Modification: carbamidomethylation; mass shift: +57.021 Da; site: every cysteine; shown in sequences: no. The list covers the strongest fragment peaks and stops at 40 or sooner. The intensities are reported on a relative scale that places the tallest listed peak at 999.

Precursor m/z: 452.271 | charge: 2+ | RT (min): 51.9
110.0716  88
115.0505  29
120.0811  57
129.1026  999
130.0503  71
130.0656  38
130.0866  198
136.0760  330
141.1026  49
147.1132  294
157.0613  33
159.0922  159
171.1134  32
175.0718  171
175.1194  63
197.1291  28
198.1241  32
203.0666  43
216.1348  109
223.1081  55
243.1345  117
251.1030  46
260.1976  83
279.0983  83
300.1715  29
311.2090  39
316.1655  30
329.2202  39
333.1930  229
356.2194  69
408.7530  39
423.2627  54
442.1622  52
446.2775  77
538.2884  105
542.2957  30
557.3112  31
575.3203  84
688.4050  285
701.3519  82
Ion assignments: 129.1026 is y1-H2O; 130.0866 is y1-NH3; 147.1132 is y1; 159.0922 is immonium W; 198.1241 is b2-H2O; 216.1348 is b2; 311.2090 is b3-H2O; 316.1655 is y2-NH3; 329.2202 is b3; 333.1930 is y2; 356.2194 is int LEI; 408.7530 is y6(2+); 446.2775 is y3; 542.2957 is int LEIW; 557.3112 is y4-H2O; 575.3203 is y4; 688.4050 is y5
First choice: SKLEIWK, 0.99
Modifications: none
Formula: C43H70N10O11
Calculated monoisotopic mass: 902.5226 Da
Explained intensity: 61%
Bond coverage: 6 of 6
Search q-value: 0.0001
Protein: Alpha-galactosidase (692881, Q2F5Z9)
Position in protein: 326-332
Residues whose order the peaks leave open: none

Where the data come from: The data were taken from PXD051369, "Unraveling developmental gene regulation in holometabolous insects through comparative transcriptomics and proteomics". Species sampled: Bombyx mori. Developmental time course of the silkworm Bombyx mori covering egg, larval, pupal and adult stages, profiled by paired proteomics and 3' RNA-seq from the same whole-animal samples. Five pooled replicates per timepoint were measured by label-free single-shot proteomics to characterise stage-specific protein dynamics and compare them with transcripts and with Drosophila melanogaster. The sample: material: whole animal; time: pupa, day 3 post-pupation; stage: pupa. enzyme=trypsin. Fragmentation by HCD; spectra measured on Orbitrap Exploris 480.